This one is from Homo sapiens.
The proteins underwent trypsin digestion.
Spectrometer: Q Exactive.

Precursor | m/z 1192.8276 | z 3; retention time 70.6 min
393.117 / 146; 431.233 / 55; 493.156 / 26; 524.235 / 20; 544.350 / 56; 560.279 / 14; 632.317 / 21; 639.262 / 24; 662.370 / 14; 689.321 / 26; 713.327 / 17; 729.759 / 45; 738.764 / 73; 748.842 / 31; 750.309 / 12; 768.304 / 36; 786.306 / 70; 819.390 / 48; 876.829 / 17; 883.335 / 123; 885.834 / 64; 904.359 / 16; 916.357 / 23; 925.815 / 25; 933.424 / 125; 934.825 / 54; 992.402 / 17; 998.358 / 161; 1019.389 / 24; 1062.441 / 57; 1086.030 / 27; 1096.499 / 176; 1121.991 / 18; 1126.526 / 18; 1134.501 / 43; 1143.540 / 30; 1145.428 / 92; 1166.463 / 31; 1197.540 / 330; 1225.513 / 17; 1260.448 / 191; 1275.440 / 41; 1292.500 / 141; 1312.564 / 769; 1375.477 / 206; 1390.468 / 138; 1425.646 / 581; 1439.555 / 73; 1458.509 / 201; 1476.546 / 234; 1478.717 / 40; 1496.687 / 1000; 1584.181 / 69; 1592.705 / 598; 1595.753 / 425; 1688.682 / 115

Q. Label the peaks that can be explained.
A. 393.117 b3; 493.156 int(DDFD); 524.235 int(PPAEE); 560.279 b6-H3PO4; 639.262 int(PPAEED); 689.321 b7-H3PO4; 713.327 y11++; 748.842 y12++; 819.390 y6; 916.357 b8; 933.424 y7; 1062.441 b10-H3PO4; 1096.499 y8; 1197.540 y9; 1275.440 b11; 1292.500 b12-H3PO4; 1312.564 y10; 1390.468 b12; 1425.646 y11; 1439.555 b13-H3PO4; 1496.687 y12; 1584.181 y27-NH3++; 1595.753 y13

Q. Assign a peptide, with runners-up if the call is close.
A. S[+79.9663]PQPPAEEDEDDFDDTLVAIDTYNC[+57.0215]DLHFK 99%

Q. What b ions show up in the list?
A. b3, b8, b11 and b12.

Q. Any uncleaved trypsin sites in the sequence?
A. None were missed.